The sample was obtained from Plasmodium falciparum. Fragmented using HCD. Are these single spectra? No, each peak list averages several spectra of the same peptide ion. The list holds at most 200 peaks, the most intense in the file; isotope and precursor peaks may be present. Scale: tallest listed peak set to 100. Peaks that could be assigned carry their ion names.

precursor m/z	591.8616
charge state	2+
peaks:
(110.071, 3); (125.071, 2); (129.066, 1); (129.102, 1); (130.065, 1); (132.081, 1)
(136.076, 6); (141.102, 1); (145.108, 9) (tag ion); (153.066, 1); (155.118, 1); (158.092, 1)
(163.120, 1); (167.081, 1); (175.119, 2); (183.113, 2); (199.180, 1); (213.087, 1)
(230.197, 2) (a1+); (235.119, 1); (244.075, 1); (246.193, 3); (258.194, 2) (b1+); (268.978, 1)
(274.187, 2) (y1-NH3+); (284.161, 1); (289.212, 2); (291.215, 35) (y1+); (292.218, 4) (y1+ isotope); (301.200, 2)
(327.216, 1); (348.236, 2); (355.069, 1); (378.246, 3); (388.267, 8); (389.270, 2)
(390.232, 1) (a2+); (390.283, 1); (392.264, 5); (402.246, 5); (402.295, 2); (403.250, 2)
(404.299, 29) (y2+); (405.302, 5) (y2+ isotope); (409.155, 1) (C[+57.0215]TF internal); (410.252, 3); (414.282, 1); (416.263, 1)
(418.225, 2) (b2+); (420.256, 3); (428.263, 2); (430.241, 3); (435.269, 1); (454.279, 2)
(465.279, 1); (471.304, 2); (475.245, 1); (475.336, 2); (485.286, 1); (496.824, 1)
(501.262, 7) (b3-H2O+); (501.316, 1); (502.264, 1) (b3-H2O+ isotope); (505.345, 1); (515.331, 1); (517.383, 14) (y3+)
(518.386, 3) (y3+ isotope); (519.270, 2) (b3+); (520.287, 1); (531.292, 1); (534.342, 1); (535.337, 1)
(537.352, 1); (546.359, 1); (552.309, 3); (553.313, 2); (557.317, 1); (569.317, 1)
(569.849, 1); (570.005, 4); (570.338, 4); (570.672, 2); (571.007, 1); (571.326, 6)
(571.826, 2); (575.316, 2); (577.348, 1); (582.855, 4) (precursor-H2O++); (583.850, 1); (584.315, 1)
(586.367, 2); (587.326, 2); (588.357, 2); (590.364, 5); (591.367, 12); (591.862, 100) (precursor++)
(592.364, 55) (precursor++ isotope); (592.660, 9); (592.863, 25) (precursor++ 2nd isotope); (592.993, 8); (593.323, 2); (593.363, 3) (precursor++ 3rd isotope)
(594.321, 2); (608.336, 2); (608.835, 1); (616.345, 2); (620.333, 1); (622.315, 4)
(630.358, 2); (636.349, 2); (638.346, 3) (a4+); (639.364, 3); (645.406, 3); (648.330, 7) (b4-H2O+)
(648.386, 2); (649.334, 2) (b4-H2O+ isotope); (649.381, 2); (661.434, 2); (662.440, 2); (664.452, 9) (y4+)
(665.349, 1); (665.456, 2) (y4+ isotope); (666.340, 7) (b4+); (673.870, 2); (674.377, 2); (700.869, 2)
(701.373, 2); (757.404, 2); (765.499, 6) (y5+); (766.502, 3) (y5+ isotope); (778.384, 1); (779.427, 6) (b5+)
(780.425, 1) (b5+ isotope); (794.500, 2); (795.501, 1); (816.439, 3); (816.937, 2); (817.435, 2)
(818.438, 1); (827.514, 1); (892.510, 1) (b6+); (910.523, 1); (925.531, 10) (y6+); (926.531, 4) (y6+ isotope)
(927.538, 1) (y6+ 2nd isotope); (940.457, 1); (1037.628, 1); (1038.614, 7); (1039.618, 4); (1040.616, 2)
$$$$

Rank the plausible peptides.
[+144.1021]-LC[+57.0215]TFILK[+144.1021], confident, 99%

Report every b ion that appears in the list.
b1, b2, b3, b4, b5 and b6.